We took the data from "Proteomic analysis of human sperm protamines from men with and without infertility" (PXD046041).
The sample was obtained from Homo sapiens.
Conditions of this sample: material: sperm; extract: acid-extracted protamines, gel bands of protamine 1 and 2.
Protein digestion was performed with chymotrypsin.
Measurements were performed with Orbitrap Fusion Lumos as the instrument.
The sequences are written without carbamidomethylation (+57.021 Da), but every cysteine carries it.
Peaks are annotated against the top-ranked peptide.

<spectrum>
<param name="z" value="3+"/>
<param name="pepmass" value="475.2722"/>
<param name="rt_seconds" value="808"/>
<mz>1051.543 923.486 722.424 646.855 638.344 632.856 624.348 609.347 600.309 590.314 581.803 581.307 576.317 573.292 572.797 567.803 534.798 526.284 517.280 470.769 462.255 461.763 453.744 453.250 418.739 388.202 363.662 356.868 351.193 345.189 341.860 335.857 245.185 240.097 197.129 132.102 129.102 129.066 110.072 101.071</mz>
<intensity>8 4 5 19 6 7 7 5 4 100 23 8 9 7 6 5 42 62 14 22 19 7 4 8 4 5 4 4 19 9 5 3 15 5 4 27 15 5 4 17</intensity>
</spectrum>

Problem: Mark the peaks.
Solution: b11²⁺ at 590.314, b10²⁺ at 526.284, y1 at 132.102, b11-NH3²⁺ at 581.803, b12²⁺ at 646.855, b9²⁺ at 462.255, imm Q at 101.071, y2 at 245.185, b10-H2O²⁺ at 517.280, b11-H2O²⁺ at 581.307, b9-H2O²⁺ at 453.250, b12-NH3²⁺ at 638.344, b6 at 722.424, b5 at 609.347, imm H at 110.072, b9-NH3²⁺ at 453.744, b8²⁺ at 418.739

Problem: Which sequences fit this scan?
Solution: KSKQHLGGSQQLL
Chance of being right: 0.99

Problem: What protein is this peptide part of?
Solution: Semenogelin-2 (SEMG2, Q02383), residues 95 to 107.